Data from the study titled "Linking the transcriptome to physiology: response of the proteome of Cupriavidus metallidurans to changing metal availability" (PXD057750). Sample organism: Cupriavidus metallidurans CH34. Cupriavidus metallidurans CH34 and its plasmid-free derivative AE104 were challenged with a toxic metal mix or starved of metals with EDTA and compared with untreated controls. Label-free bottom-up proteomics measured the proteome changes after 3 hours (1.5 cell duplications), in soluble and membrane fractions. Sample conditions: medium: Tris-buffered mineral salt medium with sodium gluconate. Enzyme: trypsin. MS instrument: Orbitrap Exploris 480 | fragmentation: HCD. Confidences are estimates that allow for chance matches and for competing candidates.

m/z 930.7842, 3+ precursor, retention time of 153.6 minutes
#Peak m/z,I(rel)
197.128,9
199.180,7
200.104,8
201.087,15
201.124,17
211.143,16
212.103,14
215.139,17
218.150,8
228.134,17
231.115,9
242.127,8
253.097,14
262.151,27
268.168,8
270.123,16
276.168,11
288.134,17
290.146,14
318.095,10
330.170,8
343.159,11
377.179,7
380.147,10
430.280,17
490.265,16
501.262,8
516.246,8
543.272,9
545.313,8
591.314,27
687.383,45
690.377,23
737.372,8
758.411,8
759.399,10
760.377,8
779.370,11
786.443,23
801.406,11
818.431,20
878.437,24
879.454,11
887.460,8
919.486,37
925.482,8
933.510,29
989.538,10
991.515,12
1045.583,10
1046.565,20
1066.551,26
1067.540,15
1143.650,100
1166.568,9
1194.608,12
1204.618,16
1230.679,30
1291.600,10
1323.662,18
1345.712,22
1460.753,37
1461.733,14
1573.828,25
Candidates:
#1 YTDLNWNGLAFTAEQFTQVTSIDR | highly likely
Mods: none; Calculated monoisotopic mass: 2789.3297 Da; Precursor error: +0.4 ppm; Share of listed intensity explained: 21%; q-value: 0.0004; Measured neutral mass: 2789.331 Da
Annotated peaks:
| m/z | ion |
|---|---|
| 290.15 | y2+ |
| 490.27 | y4+ |
| 591.31 | y5+ |
| 690.38 | y6+ |
| 818.43 | y7+ |
| 919.49 | y8+ |
| 1066.55 | y9+ |
| 1194.61 | y10+ |
| 1323.66 | y11+ |
| 380.15 | b3+ |
| 801.41 | y7-NH3+ |
| 343.16 | internal DLN |